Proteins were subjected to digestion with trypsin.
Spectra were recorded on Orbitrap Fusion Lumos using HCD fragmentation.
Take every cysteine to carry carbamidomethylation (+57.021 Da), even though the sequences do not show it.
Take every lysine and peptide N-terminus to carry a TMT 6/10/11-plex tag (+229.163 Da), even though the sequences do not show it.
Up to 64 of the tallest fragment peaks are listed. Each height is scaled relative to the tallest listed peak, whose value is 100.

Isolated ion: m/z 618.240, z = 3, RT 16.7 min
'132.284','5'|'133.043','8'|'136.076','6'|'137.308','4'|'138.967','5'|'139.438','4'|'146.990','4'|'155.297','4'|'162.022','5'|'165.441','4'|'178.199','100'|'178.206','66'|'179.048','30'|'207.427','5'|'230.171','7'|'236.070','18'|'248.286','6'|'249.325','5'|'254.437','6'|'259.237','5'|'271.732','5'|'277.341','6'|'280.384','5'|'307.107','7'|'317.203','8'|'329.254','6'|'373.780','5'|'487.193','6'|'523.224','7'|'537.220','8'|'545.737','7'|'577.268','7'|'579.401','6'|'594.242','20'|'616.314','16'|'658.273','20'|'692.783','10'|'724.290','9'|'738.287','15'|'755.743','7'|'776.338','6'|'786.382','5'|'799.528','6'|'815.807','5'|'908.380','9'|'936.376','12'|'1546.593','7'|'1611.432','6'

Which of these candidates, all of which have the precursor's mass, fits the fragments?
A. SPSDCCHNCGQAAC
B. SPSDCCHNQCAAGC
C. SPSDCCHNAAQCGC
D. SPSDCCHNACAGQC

B. Matched b and y ions: 7 for A, 12 for B, 8 for C and 9 for D.

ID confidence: 0.99
Fragment annotation: 179.048 [y1], 594.242 [b8(2+)], 658.273 [b9(2+)], 236.070 [y2], 616.314 [b4], 738.287 [b10(2+)], 936.376 [b6], 908.380 [a6], 537.220 [b7(2+)], 317.203 [b1], 133.043 [C(cam) immonium], 307.107 [y3], 230.171 [whole tag], 1546.593 [b11], 776.338 [b5]